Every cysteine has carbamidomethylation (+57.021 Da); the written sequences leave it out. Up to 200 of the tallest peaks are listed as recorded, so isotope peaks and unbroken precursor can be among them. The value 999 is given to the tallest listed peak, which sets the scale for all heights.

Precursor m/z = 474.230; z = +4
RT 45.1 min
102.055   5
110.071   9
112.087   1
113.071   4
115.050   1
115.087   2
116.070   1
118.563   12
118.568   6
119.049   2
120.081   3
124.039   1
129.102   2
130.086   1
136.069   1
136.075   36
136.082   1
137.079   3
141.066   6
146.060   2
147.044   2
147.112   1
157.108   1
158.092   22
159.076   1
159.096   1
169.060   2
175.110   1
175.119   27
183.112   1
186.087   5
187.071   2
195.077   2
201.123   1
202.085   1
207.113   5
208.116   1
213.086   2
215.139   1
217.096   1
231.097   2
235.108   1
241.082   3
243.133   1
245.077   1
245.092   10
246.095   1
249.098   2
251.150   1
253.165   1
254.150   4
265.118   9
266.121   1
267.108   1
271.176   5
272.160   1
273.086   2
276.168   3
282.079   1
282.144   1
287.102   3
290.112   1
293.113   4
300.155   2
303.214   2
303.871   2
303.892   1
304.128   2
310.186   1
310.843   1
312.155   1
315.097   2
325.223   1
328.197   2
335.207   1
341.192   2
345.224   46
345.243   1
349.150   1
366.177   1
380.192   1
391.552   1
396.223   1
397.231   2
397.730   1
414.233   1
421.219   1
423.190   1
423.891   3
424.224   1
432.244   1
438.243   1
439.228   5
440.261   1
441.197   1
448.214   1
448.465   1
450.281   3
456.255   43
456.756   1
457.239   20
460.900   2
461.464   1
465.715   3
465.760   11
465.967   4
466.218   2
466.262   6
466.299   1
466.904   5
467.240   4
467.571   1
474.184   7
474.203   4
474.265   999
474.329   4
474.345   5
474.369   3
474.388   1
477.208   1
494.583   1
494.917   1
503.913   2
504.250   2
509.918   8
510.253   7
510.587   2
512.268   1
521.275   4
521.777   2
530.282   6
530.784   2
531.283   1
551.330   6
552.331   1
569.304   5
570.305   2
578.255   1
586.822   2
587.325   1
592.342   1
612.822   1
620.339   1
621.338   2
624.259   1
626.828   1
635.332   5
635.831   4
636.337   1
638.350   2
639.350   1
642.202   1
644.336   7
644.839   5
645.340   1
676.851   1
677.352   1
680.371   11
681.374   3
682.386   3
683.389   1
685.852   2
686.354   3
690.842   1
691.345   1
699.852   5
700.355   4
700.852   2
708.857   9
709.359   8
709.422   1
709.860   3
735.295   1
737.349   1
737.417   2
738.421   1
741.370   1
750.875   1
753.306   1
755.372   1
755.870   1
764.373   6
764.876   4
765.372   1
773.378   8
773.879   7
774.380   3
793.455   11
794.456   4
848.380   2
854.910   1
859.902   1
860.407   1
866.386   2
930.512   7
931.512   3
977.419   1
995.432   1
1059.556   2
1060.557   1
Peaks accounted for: 102.06 is imm E, 110.07 is imm H, 112.09 is imm R-NH3, 120.08 is imm F, 136.08 is imm Y, 137.08 is imm Y isotope, 157.11 is y1-H2O, 158.09 is a2, 159.10 is a2 isotope, 169.06 is b2-NH3, 175.12 is y1, 186.09 is b2, 207.11 is AY-CO internal, 208.12 is AY-CO internal isotope, 213.09 is ET-H2O internal, 215.14 is LE-CO internal, 231.10 is ET internal, 235.11 is AY internal, 243.13 is LE internal, 245.08 is ES[Formyl] internal, 249.10 is EH-H2O internal, 251.15 is HL internal, 265.12 is YE-CO internal, 266.12 is YE-CO internal isotope, 267.11 is EH internal, 276.17 is y4^2, 293.11 is YE internal, 303.21 is y2, 310.84 is y7^3, 349.15 is b3, 380.19 is LEH internal, 391.55 is y9^3, 397.23 is y6^2, 397.73 is y6^2 isotope, 450.28 is y3, 465.76 is y7^2, 466.26 is y7^2 isotope, 521.28 is y8-H2O^2, 521.78 is y8-H2O^2 isotope, 530.28 is y8^2, 530.78 is y8^2 isotope, 531.28 is y8^2 2nd isotope, 551.33 is y4, 552.33 is y4 isotope, 586.82 is y9^2, 587.33 is y9^2 isotope, 635.33 is y10-H2O^2, 635.83 is y10-H2O^2 isotope, 636.34 is y10-H2O^2 2nd isotope, 644.34 is y10^2, 644.84 is y10^2 isotope, 645.34 is y10^2 2nd isotope, 680.37 is y5, 681.37 is y5 isotope, 699.85 is y11-H2O^2, 700.36 is y11-H2O^2 isotope, 700.85 is y11-H2O^2 2nd isotope, 708.86 is y11^2, 709.36 is y11^2 isotope, 709.86 is y11^2 2nd isotope, 764.37 is y12-H2O^2, 764.88 is y12-H2O^2 isotope, 765.37 is y12-H2O^2 2nd isotope, 773.38 is y12^2, 773.88 is y12^2 isotope, 774.38 is y12^2 2nd isotope, 793.46 is y6, 794.46 is y6 isotope, 854.91 is y13^2, 930.51 is y7, 931.51 is y7 isotope, 1059.56 is y8, 1060.56 is y8 isotope
Rank 1: NAYEES[Formyl]LEHLETFKR
Conf.: 90%
PTMs: formylation on S6
Formula: C83H124N22O29
Calculated mass: 1892.8905 Da
Share of listed intensity explained: 19%
Cleavages seen: 13 of 14
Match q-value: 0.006
Order taken from the database: N1-A2

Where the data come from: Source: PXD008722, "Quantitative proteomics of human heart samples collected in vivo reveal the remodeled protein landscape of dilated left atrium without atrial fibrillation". The analysed material came from Homo sapiens. The proteins had been digested by trypsin. For these measurements the instrument was Q Exactive and fragmentation was done by HCD.